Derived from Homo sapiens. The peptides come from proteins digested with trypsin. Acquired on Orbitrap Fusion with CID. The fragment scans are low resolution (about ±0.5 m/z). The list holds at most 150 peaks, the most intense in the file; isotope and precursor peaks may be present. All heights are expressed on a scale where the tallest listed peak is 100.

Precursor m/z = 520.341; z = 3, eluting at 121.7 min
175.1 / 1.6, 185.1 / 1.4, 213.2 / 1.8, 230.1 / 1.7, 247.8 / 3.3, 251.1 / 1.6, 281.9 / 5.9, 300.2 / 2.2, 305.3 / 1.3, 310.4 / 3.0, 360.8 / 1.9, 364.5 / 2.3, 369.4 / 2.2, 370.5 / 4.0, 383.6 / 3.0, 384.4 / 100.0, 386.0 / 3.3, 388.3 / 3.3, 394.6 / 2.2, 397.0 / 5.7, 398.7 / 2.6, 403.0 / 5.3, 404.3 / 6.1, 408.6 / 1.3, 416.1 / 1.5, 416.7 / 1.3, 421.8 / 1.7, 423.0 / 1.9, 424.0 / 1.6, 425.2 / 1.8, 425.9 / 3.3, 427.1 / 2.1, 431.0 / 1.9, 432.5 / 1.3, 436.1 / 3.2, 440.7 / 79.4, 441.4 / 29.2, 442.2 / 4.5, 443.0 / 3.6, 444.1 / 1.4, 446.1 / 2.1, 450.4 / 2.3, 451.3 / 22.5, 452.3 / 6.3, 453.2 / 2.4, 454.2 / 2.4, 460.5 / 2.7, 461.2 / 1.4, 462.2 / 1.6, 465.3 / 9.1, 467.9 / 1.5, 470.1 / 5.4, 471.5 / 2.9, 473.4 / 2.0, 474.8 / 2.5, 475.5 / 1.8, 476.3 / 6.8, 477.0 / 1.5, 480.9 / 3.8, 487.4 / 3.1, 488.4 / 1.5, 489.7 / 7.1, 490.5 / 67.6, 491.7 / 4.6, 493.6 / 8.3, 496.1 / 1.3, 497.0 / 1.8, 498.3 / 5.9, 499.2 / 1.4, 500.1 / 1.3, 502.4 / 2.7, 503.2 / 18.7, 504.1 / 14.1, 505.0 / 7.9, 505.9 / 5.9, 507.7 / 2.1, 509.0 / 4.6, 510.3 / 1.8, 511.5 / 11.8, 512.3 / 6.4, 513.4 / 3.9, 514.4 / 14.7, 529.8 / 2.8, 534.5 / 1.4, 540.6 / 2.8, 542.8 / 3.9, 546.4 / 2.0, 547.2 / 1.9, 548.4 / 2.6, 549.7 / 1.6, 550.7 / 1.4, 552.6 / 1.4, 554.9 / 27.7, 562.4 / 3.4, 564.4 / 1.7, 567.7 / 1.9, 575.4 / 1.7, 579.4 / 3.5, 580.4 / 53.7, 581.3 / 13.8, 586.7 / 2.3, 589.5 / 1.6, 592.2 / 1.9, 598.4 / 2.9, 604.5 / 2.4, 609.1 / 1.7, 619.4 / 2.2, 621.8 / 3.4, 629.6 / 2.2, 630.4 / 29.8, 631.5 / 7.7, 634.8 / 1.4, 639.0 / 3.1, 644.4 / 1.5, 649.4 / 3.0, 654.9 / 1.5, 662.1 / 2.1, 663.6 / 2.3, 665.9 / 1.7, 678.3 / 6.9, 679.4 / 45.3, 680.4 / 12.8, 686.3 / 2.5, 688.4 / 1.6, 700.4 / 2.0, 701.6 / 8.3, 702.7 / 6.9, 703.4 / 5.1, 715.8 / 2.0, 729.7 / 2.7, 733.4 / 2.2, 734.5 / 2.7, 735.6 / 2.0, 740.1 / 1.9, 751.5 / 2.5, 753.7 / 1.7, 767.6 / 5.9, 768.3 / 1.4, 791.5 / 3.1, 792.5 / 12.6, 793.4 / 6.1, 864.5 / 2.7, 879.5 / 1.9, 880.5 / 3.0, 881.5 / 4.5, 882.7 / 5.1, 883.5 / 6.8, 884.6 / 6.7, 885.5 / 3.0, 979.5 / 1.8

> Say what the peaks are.
451.3 is y1 +K[TMTpro] | 580.4 is y2 +E | 679.4 is y3 +V | 792.5 is y4 +L | 465.3 is y5^2 +H | 404.3 is b1 +[TMTpro]-V | 630.4 is b3 +LL | 767.6 is b4 +H | 384.4 is b4^2 | 440.7 is b5^2 +L | 490.5 is b6^2 +V | 554.9 is b7^2 +E | 562.4 is y2-18 | 514.4 is prec-18^3 | 452.3 is y1 isotope | 581.3 is y2 isotope | 631.5 is b3 isotope | 680.4 is y3 isotope | 793.4 is y4 isotope

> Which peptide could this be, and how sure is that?
[TMTpro]-VLLHLVEK[TMTpro]
Estimated probability: 99%

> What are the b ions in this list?
b1, b3, b4, b5, b6 and b7.

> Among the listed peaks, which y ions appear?
y1, y2, y3, y4 and y5.